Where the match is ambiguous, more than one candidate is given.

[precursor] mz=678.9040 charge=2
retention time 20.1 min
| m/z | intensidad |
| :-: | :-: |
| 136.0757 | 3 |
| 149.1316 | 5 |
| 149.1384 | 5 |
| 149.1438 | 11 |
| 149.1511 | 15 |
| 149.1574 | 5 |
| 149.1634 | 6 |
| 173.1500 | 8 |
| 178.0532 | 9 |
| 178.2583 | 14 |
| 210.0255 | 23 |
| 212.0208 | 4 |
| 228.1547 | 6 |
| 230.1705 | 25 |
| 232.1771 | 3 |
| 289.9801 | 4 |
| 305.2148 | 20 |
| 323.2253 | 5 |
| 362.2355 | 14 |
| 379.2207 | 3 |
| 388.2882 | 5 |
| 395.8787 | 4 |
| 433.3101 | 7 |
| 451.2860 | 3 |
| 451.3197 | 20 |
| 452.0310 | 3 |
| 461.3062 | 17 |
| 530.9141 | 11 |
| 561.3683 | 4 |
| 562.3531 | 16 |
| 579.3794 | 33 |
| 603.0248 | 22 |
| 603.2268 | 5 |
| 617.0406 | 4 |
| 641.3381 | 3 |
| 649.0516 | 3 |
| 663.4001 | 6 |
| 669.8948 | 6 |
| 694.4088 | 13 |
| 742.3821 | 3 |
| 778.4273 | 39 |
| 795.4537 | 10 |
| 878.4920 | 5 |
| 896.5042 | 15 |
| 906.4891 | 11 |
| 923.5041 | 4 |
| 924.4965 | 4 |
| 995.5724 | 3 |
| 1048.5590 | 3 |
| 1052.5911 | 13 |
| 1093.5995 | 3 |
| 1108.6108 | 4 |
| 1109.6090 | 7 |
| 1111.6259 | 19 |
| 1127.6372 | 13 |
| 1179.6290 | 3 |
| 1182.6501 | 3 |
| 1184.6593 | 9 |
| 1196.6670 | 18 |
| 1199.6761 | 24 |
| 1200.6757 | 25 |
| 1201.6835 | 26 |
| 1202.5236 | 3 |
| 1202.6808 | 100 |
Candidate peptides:
#1 [TMTpro]-GVTTDQK[TMTpro] 99%
Monoisotopic mass: 1355.7906 Da | Precursor mass error: +2.1 ppm | Explained intensity: 32% | Bond coverage: 6 of 6 | Organism: Mus musculus | Order not shown by the fragments: none
Labelled peaks: {"305.21": "tag ion", "362.24": "b1", "433.31": "a2", "451.32": "y1", "461.31": "b2", "561.37": "y2-H2O", "562.35": "b3", "579.38": "y2", "663.40": "b4", "669.89": "precursor-H2O++", "694.41": "y3", "778.43": "b5", "795.45": "y4", "878.49": "y5-H2O", "896.50": "y5", "906.49": "b6", "995.57": "y6"}

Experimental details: The sample originates from Mus musculus. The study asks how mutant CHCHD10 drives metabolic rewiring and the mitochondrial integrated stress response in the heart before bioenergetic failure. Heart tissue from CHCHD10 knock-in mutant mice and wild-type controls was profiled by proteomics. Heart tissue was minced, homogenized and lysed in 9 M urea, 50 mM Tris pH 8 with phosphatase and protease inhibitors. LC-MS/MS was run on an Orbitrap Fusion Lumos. The digesting enzyme was trypsin. Fragmentation: HCD; instrument: Orbitrap Fusion Lumos.